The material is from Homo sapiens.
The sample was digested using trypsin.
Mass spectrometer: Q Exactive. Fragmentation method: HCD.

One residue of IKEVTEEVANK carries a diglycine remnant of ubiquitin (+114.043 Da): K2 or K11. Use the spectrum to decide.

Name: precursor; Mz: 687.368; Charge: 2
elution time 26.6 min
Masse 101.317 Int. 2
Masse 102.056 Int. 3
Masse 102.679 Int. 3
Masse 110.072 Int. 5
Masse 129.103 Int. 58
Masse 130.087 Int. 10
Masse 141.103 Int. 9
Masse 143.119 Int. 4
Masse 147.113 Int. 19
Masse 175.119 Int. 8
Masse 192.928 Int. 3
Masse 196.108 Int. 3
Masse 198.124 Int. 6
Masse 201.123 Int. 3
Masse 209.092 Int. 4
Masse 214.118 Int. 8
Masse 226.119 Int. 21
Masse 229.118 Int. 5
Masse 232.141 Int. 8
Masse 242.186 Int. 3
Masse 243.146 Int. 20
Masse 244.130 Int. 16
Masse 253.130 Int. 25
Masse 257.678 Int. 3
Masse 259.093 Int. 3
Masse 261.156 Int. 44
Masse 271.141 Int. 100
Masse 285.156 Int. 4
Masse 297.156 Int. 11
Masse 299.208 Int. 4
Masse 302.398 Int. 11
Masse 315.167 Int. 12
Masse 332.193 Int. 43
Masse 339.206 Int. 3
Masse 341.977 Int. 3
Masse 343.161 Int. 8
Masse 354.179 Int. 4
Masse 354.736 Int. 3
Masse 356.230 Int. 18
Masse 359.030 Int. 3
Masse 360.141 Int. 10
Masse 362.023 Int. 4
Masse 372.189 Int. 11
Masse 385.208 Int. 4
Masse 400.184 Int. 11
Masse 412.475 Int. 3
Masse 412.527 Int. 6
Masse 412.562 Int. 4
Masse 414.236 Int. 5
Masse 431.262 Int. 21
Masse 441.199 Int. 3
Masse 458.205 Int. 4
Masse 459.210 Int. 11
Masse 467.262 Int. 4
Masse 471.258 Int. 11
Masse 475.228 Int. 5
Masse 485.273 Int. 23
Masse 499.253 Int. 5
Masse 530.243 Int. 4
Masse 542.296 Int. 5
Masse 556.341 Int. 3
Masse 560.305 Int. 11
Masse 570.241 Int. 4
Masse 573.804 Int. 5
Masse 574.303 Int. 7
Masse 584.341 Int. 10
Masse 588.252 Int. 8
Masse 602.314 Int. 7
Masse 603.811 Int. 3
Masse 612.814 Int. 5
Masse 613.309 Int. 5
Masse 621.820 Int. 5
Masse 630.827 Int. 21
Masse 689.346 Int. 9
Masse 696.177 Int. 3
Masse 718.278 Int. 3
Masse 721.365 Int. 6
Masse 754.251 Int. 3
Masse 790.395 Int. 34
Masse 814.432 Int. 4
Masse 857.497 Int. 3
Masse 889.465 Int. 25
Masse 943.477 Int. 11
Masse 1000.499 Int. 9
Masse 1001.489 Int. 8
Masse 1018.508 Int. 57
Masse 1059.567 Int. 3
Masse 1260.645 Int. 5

y3 at 332.193, y7 at 790.395 and y9 at 1018.508 can be explained by K2 but not by K11. The site turns out to be K2: IK(gg)EVTEEVANK.

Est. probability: 0.99
Peak labels: 129.10 = y1-H2O | 1018.51 = y9 | 261.16 = y2 | 332.19 = y3 | 790.40 = y7 | 889.47 = y8 | 485.27 = b3 | 630.83 = y10++ | 431.26 = y4 | 243.15 = y2-H2O | 147.11 = y1 | 356.23 = b2 | 244.13 = y2-NH3 | 315.17 = y3-NH3 | 560.31 = y5 | 943.48 = b7 | 471.26 = int. K(gg)EV | 372.19 = int. K(gg)E | 459.21 = int. EVTE | 130.09 = y1-NH3 | 360.14 = int. TEE | 584.34 = b4 | 689.35 = y6 | 1000.50 = y9-H2O | 1001.49 = y9-NH3 | 621.82 = y10-H2O++ | 542.30 = y5-H2O | 229.12 = int. EV | 1260.65 = y10 | 414.24 = y4-NH3 | 467.26 = b3-H2O | 285.16 = int. VAN | 354.18 = int. K(gg)E-H2O | 814.43 = b6 | 201.12 = int. VT | 259.09 = int. EE | 339.21 = b2-NH3 | 102.06 = Imm-E